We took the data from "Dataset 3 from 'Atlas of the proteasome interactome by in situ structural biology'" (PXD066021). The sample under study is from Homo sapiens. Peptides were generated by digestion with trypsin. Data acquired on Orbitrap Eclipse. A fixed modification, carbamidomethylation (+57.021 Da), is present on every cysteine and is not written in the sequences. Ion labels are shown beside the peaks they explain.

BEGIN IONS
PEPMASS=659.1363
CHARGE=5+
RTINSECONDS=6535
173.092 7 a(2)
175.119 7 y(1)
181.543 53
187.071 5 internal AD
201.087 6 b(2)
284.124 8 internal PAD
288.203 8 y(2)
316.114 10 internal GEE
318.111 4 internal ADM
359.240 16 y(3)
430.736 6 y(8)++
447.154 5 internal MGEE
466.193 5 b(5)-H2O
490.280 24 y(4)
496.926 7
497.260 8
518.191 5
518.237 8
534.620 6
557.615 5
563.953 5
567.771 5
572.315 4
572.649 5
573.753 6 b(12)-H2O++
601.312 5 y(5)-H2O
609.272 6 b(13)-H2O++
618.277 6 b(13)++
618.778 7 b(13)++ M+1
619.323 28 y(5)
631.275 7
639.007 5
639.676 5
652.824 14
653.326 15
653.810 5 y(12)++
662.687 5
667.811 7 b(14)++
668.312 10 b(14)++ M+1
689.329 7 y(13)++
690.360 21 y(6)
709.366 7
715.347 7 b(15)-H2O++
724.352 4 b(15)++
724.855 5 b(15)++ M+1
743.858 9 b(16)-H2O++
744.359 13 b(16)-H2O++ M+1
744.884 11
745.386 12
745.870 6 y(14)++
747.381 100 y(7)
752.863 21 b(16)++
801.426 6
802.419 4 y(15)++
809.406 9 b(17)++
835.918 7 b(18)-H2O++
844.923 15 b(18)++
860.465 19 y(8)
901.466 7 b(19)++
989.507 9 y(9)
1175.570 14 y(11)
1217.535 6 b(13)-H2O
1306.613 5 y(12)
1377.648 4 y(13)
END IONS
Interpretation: EAPADMGAHQGVAVLGIALIAMGEEIGAEMALR
Confidence: secure, 99%
PTMs: none
Calculated mass: 3290.6461 Da
Precursor mass error: -0.3 ppm
Explained intensity: 71%
Backbone bonds with an ion: 20 of 32
Organism: Homo sapiens
Order not shown by the fragments: E1-A2, P3-A13, G23-E24